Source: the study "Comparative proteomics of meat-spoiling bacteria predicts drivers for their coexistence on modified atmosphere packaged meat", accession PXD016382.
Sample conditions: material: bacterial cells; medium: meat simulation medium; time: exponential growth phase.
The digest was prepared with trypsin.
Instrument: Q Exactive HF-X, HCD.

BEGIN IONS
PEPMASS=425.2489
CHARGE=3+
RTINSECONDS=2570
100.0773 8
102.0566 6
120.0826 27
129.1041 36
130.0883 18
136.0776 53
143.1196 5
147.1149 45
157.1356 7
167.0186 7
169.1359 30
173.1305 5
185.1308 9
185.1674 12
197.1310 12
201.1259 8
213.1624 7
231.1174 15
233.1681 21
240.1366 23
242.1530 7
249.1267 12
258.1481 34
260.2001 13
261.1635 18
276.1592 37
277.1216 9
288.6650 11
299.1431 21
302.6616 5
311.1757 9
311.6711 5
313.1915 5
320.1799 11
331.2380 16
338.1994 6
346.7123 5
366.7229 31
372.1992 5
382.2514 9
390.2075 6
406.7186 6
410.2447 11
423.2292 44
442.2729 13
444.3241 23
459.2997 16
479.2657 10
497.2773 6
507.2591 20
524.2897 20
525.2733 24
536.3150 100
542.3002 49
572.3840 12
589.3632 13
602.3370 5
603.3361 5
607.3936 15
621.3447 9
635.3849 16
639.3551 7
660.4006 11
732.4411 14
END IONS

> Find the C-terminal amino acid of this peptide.
K = lysine.

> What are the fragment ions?
y4 536.3150 | b5 542.3002 | y1 147.1149 | y3 423.2292 | y2 276.1592 | y1-H2O 129.1041 | b2 258.1481 | y6^2+ 366.7229 | int. PV-CO 169.1359 | imm. F 120.0826 | b5-NH3 525.2733 | b2-H2O 240.1366 | int. IF-CO 233.1681 | b5-H2O 524.2897 | int. IF 261.1635 | y1-NH3 130.0883 | y5 635.3849 | y6 732.4411 | int. PV 197.1310 | int. FE-CO 249.1267 | int. VI-CO 185.1674 | b6^2+ 320.1799 | b4-H2O 410.2447 | int. FE 277.1216 | b6-H2O^2+ 311.1757 | b6-H2O 621.3447 | int. VI 213.1624 | b6 639.3551 | int. IFE 390.2075 | a1 102.0566 | b6-NH3^2+ 311.6711 | int. IFE-H2O 372.1992

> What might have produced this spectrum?
EKGLNPVIFEK
Confidence: 99%